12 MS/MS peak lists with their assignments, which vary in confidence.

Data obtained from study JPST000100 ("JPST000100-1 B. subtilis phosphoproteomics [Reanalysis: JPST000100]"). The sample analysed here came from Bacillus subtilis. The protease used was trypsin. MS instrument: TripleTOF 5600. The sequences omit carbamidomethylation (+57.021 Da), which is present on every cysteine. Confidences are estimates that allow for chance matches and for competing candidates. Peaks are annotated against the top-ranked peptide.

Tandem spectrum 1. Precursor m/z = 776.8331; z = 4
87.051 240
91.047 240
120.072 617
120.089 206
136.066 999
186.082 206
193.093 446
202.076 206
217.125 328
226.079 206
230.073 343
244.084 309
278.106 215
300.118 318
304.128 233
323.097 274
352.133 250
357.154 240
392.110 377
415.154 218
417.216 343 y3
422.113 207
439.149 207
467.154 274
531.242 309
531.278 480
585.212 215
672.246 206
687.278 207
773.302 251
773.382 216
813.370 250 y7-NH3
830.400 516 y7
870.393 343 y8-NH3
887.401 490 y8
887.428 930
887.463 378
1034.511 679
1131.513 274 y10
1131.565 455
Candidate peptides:
* GYNEGNSGGGQYFGGGQNDNPFGGNQNNQR, 0.60

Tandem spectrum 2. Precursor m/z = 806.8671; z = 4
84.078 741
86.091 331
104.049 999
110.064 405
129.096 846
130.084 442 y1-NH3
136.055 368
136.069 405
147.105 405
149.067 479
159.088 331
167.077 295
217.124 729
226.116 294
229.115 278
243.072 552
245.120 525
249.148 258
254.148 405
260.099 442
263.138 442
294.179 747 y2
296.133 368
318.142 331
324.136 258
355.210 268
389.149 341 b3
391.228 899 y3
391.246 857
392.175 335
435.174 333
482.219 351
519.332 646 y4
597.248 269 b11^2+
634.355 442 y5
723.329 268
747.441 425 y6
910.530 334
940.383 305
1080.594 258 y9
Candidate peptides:
* MQEASNGKDTMT(+79.97)GHWEIM(+15.99)GLYIDKPFK with an M+1 precursor, 0.40
* MQEASN(+0.98)GKDTMT(+79.97)GHWEIM(+15.99)GLYIDKPFK, 0.20
* MQEASNGKDT(+79.97)MTGHWEIM(+15.99)GLYIDKPFK with an M+1 precursor, 0.15
* MQEAS(+79.97)NGKDTMTGHWEIM(+15.99)GLYIDKPFK with an M+1 precursor, 0.10

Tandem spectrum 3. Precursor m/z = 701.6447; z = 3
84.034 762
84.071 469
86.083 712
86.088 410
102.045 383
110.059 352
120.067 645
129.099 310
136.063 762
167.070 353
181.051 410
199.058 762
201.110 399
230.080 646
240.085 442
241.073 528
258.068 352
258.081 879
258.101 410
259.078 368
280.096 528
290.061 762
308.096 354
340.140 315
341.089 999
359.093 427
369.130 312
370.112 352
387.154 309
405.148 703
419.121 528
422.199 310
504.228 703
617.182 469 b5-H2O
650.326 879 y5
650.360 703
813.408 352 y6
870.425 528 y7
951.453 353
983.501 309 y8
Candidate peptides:
* ESCEEVEQELGYPCFVK, 0.90

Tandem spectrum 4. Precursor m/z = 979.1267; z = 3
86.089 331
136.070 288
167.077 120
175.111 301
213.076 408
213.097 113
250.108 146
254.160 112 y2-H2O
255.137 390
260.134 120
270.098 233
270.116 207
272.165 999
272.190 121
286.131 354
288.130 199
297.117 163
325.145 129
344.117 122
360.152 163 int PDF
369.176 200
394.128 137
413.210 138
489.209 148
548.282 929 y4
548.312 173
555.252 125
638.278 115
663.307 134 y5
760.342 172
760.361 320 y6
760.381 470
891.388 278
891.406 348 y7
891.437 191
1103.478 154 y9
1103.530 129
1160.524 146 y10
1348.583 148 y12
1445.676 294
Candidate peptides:
* N(+0.98)GIVTWEGQNLNYPSTGPDMPDFEPR, 0.35
* NGIVTWEGQNLNYPSTGPDMPDFEPR with an M+1 precursor, 0.35
* NGIVTWEGQNLN(+0.98)YPSTGPDMPDFEPR, 0.05

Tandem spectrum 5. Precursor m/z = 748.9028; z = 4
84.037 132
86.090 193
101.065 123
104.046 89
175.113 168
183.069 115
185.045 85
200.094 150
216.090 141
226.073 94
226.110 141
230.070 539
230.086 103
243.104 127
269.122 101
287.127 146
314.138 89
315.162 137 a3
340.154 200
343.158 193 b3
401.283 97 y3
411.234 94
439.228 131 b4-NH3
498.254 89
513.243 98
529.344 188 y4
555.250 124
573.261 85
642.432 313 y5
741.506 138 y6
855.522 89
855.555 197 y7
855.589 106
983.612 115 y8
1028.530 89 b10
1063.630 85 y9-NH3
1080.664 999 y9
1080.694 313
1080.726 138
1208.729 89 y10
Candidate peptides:
* NN(+0.98)ILSQASQAMLAQANQQPQNVLQLLR, 0.40
* N(+0.98)NILSQASQAMLAQANQQPQNVLQLLR, 0.30
* NNILSQASQAMLAQANQQPQNVLQLLR with an M+1 precursor, 0.10

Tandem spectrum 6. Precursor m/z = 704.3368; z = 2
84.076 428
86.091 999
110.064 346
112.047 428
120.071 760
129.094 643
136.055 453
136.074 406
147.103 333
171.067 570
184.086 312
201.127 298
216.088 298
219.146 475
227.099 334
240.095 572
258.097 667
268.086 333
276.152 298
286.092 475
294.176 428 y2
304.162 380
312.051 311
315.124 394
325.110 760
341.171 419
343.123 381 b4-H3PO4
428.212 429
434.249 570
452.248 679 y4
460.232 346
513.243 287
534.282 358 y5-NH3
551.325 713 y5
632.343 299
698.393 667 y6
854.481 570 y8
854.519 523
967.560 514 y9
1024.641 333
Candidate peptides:
* DS(+79.97)TGLGVFVGTFK, 0.55
* DST(+79.97)GLGVFVGTFK, 0.45

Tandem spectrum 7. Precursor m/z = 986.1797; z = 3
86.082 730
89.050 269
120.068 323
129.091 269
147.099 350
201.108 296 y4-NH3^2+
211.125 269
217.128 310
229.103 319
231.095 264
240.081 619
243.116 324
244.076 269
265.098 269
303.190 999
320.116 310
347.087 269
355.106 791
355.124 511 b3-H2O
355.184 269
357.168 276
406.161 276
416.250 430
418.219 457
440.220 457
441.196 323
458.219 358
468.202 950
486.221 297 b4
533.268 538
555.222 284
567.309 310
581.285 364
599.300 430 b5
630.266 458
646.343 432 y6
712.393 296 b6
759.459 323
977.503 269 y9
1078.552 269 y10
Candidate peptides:
* EQDLLLSCGETISSVVFTSMLLDN(+0.98)GVK, 0.45

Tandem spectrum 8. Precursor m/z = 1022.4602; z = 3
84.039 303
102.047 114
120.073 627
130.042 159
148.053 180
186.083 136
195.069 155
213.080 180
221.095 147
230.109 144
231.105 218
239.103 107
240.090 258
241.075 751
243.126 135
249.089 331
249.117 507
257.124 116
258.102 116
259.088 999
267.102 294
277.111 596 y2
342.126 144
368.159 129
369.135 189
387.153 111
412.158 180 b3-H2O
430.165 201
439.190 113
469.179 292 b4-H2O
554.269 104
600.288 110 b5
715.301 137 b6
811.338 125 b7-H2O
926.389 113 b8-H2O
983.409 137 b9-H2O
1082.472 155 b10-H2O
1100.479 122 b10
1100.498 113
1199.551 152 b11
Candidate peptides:
* EHYGLDNN(+0.98)GVVQQQAEETQEELEFEE, 0.55
* EHYGLDN(+0.98)NGVVQQQAEETQEELEFEE, 0.05

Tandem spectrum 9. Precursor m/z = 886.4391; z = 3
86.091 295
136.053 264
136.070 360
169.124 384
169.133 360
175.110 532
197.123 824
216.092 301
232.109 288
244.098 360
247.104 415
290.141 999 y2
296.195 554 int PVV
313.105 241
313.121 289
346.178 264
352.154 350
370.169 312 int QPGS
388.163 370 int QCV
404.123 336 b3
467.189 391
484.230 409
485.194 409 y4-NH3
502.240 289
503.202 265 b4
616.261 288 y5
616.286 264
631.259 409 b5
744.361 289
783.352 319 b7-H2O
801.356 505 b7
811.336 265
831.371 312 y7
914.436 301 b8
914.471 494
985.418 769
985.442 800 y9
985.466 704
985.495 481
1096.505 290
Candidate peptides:
* N(+0.98)QCVQLGIPVVYTAQPGSQNPDDR, 0.85

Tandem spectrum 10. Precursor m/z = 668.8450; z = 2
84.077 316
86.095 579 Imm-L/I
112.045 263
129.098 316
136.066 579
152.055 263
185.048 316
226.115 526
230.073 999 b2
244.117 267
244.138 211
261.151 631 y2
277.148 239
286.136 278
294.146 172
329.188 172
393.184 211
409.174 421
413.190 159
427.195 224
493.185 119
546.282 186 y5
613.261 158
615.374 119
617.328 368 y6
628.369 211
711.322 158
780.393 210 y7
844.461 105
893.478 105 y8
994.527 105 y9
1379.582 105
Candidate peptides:
* DNLTLYAN(+0.98)AVNK, 0.80
* DNLTLYANAVN(+0.98)K, 0.15

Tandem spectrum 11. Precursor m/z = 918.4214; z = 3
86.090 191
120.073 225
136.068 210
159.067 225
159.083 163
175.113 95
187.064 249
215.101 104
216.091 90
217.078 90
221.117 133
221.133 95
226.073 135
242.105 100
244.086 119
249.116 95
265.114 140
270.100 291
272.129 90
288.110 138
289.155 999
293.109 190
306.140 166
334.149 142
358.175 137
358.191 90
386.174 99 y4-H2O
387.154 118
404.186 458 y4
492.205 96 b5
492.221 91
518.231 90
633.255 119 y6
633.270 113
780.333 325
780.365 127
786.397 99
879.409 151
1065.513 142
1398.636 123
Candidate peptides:
* DATFGIYENTDKGEFWVFNDN(+0.98)GGR, 0.45
* DATFGIYENTDKGEFWVFN(+0.98)DNGGR, 0.15

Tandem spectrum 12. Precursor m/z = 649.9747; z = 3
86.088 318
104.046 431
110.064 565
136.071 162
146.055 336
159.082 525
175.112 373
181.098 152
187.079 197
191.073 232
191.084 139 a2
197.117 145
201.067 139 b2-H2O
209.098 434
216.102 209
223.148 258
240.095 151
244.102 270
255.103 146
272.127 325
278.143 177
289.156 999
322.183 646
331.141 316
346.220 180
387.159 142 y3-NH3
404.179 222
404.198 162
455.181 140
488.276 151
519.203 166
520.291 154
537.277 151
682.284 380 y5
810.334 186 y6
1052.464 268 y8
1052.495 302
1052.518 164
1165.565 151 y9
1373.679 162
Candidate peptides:
* MSGWLAHILEQYDN(+0.98)NR, 0.65
* MSGWLAHILEQYDNN(+0.98)R, 0.05